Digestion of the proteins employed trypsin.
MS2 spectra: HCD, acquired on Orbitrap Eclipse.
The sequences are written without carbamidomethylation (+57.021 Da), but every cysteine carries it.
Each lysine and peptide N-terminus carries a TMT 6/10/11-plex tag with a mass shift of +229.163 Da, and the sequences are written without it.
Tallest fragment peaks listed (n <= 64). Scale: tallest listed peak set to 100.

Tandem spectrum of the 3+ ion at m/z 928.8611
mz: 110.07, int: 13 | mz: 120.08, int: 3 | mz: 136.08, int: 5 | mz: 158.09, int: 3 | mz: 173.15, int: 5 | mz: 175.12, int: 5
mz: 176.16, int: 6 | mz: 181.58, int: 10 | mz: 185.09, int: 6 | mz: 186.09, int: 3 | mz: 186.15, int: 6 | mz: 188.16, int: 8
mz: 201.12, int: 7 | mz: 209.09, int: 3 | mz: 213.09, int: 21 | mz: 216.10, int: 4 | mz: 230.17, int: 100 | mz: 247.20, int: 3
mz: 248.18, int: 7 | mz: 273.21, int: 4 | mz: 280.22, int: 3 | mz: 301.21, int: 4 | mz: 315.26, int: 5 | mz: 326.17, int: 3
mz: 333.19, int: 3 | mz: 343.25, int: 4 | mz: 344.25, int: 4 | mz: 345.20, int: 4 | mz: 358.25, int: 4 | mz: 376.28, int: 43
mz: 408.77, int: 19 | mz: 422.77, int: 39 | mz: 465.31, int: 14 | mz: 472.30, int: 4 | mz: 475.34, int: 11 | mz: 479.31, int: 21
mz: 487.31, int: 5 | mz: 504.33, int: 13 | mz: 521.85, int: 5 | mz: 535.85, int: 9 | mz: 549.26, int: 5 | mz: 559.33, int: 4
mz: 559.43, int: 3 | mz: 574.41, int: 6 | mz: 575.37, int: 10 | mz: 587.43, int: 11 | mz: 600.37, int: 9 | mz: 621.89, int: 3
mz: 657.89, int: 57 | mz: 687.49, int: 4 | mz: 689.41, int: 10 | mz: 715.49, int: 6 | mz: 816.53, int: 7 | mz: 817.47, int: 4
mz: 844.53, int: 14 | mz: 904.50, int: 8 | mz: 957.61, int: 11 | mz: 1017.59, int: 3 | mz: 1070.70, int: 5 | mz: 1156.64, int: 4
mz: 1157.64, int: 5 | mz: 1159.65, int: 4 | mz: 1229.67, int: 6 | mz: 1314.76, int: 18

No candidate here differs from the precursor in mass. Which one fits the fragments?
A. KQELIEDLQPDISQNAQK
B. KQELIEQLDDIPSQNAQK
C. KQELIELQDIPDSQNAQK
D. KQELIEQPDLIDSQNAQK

A
Totals of matched b and y ions: 20 for A, 17 for B, 17 for C and 16 for D.

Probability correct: 99%
Interpreted peaks: cleaved tag 230.17, b7++ 657.89, y1 376.28, b3++ 422.77, b4++ 479.31, int PD 213.09, b7 1314.76, b3 844.53, y2 504.33, b4 957.61, b1 587.43, y4 689.41, y3 575.37, b6++ 600.37, b5++ 535.85, y6 904.50, int IS 201.12, a3 816.53, y9 1229.67, int PD-CO 185.09, b2 715.49, b5 1070.70, y2-NH3 487.31, a2 687.49, int SQ 216.10, b2++ 358.25, y5 817.47, int PDI 326.17, a1 559.43, int NA 186.09, y7 1017.59, int NA-CO 158.09